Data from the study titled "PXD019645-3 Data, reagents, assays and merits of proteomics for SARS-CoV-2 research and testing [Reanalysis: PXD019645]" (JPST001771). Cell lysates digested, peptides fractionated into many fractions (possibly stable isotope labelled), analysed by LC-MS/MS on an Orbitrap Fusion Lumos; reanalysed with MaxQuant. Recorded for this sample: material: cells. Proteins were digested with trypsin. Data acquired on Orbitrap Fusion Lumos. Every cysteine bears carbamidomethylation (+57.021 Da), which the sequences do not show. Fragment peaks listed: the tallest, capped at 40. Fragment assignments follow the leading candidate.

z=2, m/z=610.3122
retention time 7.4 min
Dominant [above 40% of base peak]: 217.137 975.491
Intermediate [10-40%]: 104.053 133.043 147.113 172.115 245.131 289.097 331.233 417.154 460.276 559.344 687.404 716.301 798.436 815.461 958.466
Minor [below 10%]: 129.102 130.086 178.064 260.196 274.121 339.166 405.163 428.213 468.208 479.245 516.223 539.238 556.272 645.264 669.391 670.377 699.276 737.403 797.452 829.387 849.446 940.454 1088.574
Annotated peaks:
104.053,immonium M
129.102,y1-18
130.086,y1-17
133.043,immonium C(cam)
147.113,y1
217.137,a2
245.131,b2
260.196,y2
274.121,int(IC)
289.097,int(CQ)
331.233,y3
405.163,b3
417.154,int(CQQ)
428.213,int(QVEA)
460.276,y4
479.245,y8-18^2+
516.223,int(CQQV)
559.344,y5
669.391,y6-18
670.377,y6-17
687.404,y6
797.452,y7-18
798.436,y7-17
815.461,y7
958.466,y8-17
975.491,y8
1088.574,y9
Candidate: MICQQVEAIK (confidence 99%)
Modifications: only the fixed ones | Molecular formula: C51H90N14O16S2 | Precursor error: -0.2 ppm | Matched intensity: 85% | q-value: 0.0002